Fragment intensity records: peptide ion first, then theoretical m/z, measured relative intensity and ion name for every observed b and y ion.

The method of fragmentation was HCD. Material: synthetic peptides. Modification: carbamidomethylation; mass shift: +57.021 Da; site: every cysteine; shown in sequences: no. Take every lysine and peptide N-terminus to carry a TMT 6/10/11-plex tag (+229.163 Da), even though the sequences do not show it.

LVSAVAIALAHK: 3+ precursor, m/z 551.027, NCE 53
600.392 -> I=100 <b4>
376.276 -> I=92 <y1>
343.254 -> I=64 <b1>
529.355 -> I=62 <b3>
699.460 -> I=57 <b5>
257.171 -> I=47 <y2^2+>
442.323 -> I=38 <b2>
770.497 -> I=37 <b6>
513.335 -> I=26 <y2>
584.372 -> I=12 <y3>
292.690 -> I=5 <y3^2+>
697.456 -> I=3 <y4>
883.581 -> I=3 <b7>
768.493 -> I=2 <y5>

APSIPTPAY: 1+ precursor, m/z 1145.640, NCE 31
598.376 -> I=100 <b4>
485.292 -> I=48 <b3>
350.171 -> I=38 <y3>
301.207 -> I=37 <b1>
796.477 -> I=31 <b6>
548.271 -> I=22 <y5>
845.440 -> I=14 <y8>
964.567 -> I=7 <b8>
398.260 -> I=4 <b2>
451.219 -> I=4 <y4>
661.356 -> I=4 <y6>
695.429 -> I=4 <b5>
253.118 -> I=1 <y2>

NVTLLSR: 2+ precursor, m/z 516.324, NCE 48
544.329 -> I=100 <b3>
175.119 -> I=75 <y1>
344.213 -> I=75 <b1>
443.282 -> I=64 <b2>
657.413 -> I=34 <b4>
262.151 -> I=14 <y2>
375.235 -> I=10 <y3>
589.367 -> I=10 <y5>
488.319 -> I=8 <y4>
688.435 -> I=7 <y6>
770.497 -> I=4 <b5>

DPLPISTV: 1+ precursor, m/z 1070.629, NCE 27
555.334 -> I=100 <b3>
345.197 -> I=45 <b1>
765.471 -> I=35 <b5>
516.303 -> I=29 <y5>
726.440 -> I=28 <y7>
852.503 -> I=17 <b6>
953.551 -> I=12 <b7>
442.250 -> I=6 <b2>
652.387 -> I=5 <b4>
306.166 -> I=2 <y3>
629.387 -> I=2 <y6>

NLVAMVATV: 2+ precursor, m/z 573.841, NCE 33
758.443 -> I=100 <b5>
627.403 -> I=64 <b4>
857.512 -> I=43 <b6>
219.134 -> I=32 <y2>
928.549 -> I=22 <b7>
556.366 -> I=16 <b3>
457.297 -> I=5 <b2>
118.086 -> I=4 <y1>
290.171 -> I=3 <y3>
344.213 -> I=2 <b1>
1029.596 -> I=2 <b8>

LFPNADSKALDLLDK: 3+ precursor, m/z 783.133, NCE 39
343.254 -> I=100 <b1>
376.276 -> I=92 <y1>
490.323 -> I=65 <b2>
730.958 -> I=38 <y9^2+>
717.471 -> I=32 <y4>
929.538 -> I=31 <y13^2+>
815.964 -> I=30 <b11^2+>
491.303 -> I=23 <y2>
887.482 -> I=18 <b6>
604.387 -> I=13 <y3>
1003.072 -> I=11 <y14^2+>
666.390 -> I=10 <b8^2+>
832.498 -> I=10 <y5>
701.908 -> I=9 <b9^2+>
986.561 -> I=8 <b14^2+>
701.418 -> I=6 <b4>
872.506 -> I=6 <b12^2+>
945.582 -> I=6 <y6>
1016.619 -> I=6 <y7>
758.450 -> I=5 <b10^2+>
788.472 -> I=5 <y10^2+>
929.048 -> I=5 <b13^2+>
687.442 -> I=4 <y8^2+>
823.990 -> I=4 <y11^2+>
881.012 -> I=4 <y12^2+>
772.456 -> I=3 <b5>
974.514 -> I=1 <b7>

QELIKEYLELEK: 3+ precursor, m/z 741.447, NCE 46
600.355 -> I=100 <b3>
487.271 -> I=98 <b2>
358.229 -> I=50 <b1>
376.276 -> I=49 <y1>
713.440 -> I=43 <b4>
505.318 -> I=21 <y2>
618.402 -> I=21 <y3>
747.445 -> I=17 <y4>
681.905 -> I=14 <b7^2+>
860.529 -> I=12 <y5>
802.969 -> I=9 <b9^2+>
535.852 -> I=8 <b5^2+>
738.447 -> I=8 <b8^2+>
1023.592 -> I=8 <y6>
1152.635 -> I=7 <y7>
1199.740 -> I=5 <b6>
859.511 -> I=3 <b10^2+>

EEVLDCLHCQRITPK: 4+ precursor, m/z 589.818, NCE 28
634.858 -> I=100 <y8^2+>
566.329 -> I=67 <y7^2+>
514.613 -> I=50 <y10^3+>
423.575 -> I=33 <y8^3+>
473.328 -> I=33 <y2>
587.324 -> I=33 <b3>
590.650 -> I=33 <y12^3+>
628.648 -> I=33 <b13^3+>
815.435 -> I=33 <b5>

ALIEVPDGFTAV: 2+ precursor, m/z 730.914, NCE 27
755.486 -> I=100 <b5>
656.418 -> I=15 <b4>
1024.588 -> I=13 <b8>
706.341 -> I=12 <y7>
1171.656 -> I=9 <b9>
189.123 -> I=6 <y2>
290.171 -> I=6 <y3>
967.566 -> I=6 <b7>
527.375 -> I=5 <b3>
414.291 -> I=3 <b2>
1272.704 -> I=2 <b10>
118.086 -> I=1 <y1>
805.409 -> I=1 <y8>